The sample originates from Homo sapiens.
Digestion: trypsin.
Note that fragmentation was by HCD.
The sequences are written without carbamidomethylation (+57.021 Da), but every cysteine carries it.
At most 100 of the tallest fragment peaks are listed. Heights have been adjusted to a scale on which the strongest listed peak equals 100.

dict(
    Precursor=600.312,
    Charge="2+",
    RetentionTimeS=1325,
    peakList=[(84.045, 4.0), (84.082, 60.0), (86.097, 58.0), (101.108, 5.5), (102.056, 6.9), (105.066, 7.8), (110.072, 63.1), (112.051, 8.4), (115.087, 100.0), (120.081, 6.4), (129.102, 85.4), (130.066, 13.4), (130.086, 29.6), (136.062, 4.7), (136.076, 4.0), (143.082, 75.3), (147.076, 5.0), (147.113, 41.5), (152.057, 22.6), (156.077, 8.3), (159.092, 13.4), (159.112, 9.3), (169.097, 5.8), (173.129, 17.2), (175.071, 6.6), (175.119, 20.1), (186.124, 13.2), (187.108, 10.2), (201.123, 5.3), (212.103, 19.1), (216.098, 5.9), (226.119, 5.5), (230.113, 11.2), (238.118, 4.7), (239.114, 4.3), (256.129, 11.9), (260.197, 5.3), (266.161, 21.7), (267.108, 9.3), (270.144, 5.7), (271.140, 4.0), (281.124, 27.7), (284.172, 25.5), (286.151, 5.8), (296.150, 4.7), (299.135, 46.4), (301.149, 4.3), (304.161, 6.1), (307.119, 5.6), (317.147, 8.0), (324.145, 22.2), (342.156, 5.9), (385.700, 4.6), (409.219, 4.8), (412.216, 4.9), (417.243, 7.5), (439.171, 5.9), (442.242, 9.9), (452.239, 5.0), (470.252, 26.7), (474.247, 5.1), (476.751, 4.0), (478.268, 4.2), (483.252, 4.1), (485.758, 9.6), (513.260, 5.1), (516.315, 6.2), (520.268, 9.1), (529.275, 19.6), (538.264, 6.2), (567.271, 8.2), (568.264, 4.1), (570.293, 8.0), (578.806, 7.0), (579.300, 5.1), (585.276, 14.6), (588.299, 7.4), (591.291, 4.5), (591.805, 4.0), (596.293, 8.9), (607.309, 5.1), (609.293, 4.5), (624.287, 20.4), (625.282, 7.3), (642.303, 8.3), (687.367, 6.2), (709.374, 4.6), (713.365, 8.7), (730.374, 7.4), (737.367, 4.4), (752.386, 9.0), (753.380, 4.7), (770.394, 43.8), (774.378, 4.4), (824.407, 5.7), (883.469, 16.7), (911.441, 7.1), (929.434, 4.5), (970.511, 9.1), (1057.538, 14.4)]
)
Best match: [Carbamyl]-VSSLGKDWHK, 0.99
Modified residues: carbamylation on the N-terminus; Molecular formula: C53H82N16O16; Intensity explained: 71%; Bond coverage: 9 of 9; Organism: Homo sapiens; Residues the ladder does not order: none
Explained peaks:
| m/z | ion |
|---|---|
| 84.082 | Imm-K-NH3 |
| 86.097 | Imm-L/I |
| 101.108 | Imm-K |
| 110.072 | Imm-H |
| 115.087 | a1 |
| 129.102 | y1-H2O |
| 130.086 | y1-NH3 |
| 143.082 | b1 |
| 147.076 | int. SS-CO |
| 147.113 | y1 |
| 159.092 | Imm-W |
| 173.129 | int. SL-CO |
| 175.071 | int. SS |
| 186.124 | int. GK |
| 201.123 | int. SL |
| 212.103 | b2-H2O |
| 230.113 | b2 |
| 266.161 | y2-H2O |
| 284.172 | y2 |
| 296.150 | int. WH-CO |
| 299.135 | b3-H2O |
| 301.149 | int. GKD |
| 317.147 | b3 |
| 324.145 | int. WH |
| 385.700 | y6++ |
| 412.216 | b4-H2O |
| 439.171 | int. DWH |
| 442.242 | y7++ |
| 452.239 | y3-H2O |
| 470.252 | y3 |
| 476.751 | y8-H2O++ |
| 485.758 | y8++ |
| 520.268 | y9-H2O++ |
| 529.275 | y9++ |
| 567.271 | y4-H2O |
| 585.276 | y4 |
| 591.805 | p-NH3++ |
| 713.365 | y5 |
| 730.374 | b7 |
| 752.386 | y6-H2O |
| 753.380 | y6-NH3 |
| 770.394 | y6 |
| 883.469 | y7 |
| 970.511 | y8 |
| 1057.538 | y9 |